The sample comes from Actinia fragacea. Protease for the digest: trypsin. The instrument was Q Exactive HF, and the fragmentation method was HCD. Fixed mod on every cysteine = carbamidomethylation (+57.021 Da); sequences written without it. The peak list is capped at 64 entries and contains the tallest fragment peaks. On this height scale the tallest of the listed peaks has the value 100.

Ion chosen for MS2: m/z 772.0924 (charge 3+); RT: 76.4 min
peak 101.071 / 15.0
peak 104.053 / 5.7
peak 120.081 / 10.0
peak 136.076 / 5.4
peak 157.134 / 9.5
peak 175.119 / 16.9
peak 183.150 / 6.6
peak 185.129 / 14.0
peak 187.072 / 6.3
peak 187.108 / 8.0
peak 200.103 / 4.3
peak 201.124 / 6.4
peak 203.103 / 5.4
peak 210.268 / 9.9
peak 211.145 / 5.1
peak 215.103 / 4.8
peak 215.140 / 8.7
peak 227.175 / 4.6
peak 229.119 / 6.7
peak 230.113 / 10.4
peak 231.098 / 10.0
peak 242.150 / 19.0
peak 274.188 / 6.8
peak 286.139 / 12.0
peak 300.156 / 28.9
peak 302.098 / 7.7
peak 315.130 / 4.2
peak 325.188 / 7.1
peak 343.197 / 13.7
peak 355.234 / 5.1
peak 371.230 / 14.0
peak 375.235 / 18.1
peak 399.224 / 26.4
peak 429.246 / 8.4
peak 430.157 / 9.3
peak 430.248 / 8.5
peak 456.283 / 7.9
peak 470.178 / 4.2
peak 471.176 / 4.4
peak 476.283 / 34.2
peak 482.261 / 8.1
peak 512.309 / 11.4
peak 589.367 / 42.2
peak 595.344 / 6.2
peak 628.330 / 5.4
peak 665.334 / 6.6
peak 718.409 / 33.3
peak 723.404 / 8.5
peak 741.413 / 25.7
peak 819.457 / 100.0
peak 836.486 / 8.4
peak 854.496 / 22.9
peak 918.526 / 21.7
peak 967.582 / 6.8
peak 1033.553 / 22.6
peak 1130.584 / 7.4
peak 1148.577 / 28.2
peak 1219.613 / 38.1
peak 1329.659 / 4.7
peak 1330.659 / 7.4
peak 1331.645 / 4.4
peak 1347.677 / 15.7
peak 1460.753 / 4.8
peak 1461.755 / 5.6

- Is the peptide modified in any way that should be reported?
  No, nothing to report.

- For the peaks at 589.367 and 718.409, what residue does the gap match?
  The difference is 129.042, which corresponds to glutamate (E), residue mass 129.043.

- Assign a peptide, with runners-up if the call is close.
  IADVLTQLLQADDVTELTTVR
Certainty: 99%

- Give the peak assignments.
  175.119 -> y1 +R; 274.188 -> y2 +V; 375.235 -> y3 +T; 476.283 -> y4 +T; 589.367 -> y5 +L; 718.409 -> y6 +E; 819.457 -> y7 +T; 918.526 -> y8 +V; 1033.553 -> y9 +D; 1148.577 -> y10 +D; 1219.613 -> y11 +A; 1347.677 -> y12 +Q; 1460.753 -> y13 +L; 185.129 -> b2 +IA; 300.156 -> b3 +D; 399.224 -> b4 +V; 512.309 -> b5 +L; 741.413 -> b7 +TQ; 854.496 -> b8 +L; 967.582 -> b9 +L; 1329.659 -> y12-H2O; 1330.659 -> y12-NH3; 665.334 -> y12-H2O^2; 595.344 -> b6-H2O; 723.404 -> b7-H2O; 836.486 -> b8-H2O; 157.134 -> a2; 371.230 -> a4; 187.072 -> AD internal; 187.108 -> DV-CO internal; 200.103 -> QA internal; 201.124 -> VT internal; 203.103 -> TT internal; 215.103 -> DV internal; 215.140 -> LT internal; 227.175 -> LL internal; 230.113 -> TQ internal; 231.098 -> TE internal; 242.150 -> QL internal; 286.139 -> ADV internal; 302.098 -> ADD internal; 315.130 -> QAD internal; 325.188 -> LTQ-H2O internal; 343.197 -> LTQ internal; 355.234 -> QLL internal; 430.157 -> QADD internal; 456.283 -> LTQL internal; 101.071 -> immonium Q; 1461.755 -> y13 iso1